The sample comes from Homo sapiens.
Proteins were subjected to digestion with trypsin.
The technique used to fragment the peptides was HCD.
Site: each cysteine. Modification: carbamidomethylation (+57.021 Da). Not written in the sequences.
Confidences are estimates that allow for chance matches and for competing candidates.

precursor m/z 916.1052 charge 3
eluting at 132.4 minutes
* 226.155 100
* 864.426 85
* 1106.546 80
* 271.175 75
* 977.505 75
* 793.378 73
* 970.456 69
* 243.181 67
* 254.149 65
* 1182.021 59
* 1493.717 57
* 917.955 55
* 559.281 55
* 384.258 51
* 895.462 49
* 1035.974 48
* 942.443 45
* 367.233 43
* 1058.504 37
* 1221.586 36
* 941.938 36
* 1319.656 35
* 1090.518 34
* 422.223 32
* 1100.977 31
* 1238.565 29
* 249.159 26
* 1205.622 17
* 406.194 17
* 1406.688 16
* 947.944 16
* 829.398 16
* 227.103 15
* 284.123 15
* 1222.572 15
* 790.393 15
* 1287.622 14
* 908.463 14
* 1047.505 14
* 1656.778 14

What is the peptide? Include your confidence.
[Carbamyl]-KVLYEMGPEYSSNVELASFHSTSK (very high, 99%)

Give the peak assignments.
[(227.10, "int(PE)"), (243.18, "a2"), (254.15, "b2-NH3"), (271.18, "b2"), (284.12, "int(GPE)"), (367.23, "b3-NH3"), (384.26, "b3"), (406.19, "int(LYE)"), (422.22, "y4"), (559.28, "y5"), (793.38, "y7"), (864.43, "b7"), (941.94, "b16++"), (942.44, "b16++ 13C"), (970.46, "y18++"), (977.51, "y9"), (1035.97, "y19++"), (1090.52, "b9"), (1106.55, "y10"), (1182.02, "y21++"), (1205.62, "y11"), (1238.57, "y22++"), (1319.66, "y12"), (1406.69, "y13"), (1493.72, "y14"), (1656.78, "y15")]

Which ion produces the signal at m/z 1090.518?
mz=1090.518; ion=b9; description=the first 9 residues (KVLYEMGPE), charge 1+

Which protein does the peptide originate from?
Alanine aminotransferase 2 (GPT2, Q8TD30), residues 318 to 341.

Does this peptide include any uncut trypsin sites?
Yes; the enzyme missed 1, after K1.

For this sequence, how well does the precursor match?
The calculated m/z is 916.1058, so the error is -0.7 ppm.